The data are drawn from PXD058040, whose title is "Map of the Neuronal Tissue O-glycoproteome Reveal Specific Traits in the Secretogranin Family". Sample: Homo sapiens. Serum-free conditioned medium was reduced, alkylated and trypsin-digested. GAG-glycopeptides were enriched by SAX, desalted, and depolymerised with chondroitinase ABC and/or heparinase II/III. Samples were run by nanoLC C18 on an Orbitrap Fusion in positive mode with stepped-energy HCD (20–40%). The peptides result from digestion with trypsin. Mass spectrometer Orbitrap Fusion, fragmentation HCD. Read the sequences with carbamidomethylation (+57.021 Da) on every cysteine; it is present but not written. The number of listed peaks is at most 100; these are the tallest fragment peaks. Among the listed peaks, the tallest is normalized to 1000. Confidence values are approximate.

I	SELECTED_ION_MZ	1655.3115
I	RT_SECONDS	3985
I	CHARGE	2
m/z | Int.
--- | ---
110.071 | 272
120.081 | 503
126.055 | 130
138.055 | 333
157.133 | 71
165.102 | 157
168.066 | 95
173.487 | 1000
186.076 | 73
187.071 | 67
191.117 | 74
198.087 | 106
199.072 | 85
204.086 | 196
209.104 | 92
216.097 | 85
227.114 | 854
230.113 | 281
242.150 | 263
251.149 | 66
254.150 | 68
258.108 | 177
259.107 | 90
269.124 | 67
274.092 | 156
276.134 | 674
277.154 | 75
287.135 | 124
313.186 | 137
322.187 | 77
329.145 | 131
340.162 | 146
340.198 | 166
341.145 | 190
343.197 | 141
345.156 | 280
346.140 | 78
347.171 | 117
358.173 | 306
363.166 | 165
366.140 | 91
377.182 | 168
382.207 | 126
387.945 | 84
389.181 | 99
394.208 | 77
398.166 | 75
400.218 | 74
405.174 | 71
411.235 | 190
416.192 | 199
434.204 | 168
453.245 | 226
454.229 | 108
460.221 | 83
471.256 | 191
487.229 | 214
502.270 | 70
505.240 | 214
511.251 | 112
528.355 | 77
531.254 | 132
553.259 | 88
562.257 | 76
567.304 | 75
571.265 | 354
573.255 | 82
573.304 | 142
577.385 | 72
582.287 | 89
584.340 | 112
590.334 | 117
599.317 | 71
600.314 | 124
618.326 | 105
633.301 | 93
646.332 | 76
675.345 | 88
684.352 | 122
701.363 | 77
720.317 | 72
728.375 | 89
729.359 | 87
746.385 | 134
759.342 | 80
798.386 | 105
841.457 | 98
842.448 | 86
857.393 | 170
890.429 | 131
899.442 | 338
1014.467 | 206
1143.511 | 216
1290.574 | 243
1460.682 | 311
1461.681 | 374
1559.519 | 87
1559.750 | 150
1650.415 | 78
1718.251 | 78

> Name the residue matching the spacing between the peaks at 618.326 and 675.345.
Here the gap is 57.019, a match for glycine (G) with its residue mass of 57.021.

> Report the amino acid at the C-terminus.
Residue: alanine (A).

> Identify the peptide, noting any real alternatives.
FQSAAIGALQEASEAYLVGLFEDTNLCAIHA [almost certain, 99%]

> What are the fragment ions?
y2 = 227.114; b2 = 276.134; Imm-F = 120.081; y13 isotope = 1461.681; y5 = 571.265; y8 = 899.442; y13 = 1460.682; internal QSAA = 358.173; internal SAA = 230.113; b3-H2O = 345.156; Imm-H = 110.071; internal LQ = 242.150; y11 = 1290.574; y10 = 1143.511; b5-H2O = 487.229; b5 = 505.240; y9 = 1014.467; b4-H2O = 416.192; y4 = 411.235; internal QE = 258.108; b4 = 434.204; y3 = 340.198; b3 = 363.166; y14 = 1559.750; internal SAAI = 343.197; internal ALQ = 313.186; b8 = 746.385; internal QEA = 329.145; internal QSA = 287.135; b6-H2O = 600.314; y6 = 684.352; internal QS-H2O = 198.087; y7 = 798.386; b6 = 618.326; b9-H2O = 841.457; y2-H2O = 209.104; b2-NH3 = 259.107; b8-H2O = 728.375; b7 = 675.345; b8-NH3 = 729.359; b9-NH3 = 842.448; internal QS = 216.097; b3-NH3 = 346.140; y3-H2O = 322.187; internal YL = 277.154; internal QSA-H2O = 269.124; internal IH = 251.149

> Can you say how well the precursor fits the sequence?
Calculated m/z 1655.3084 implies an error of +1.8 ppm.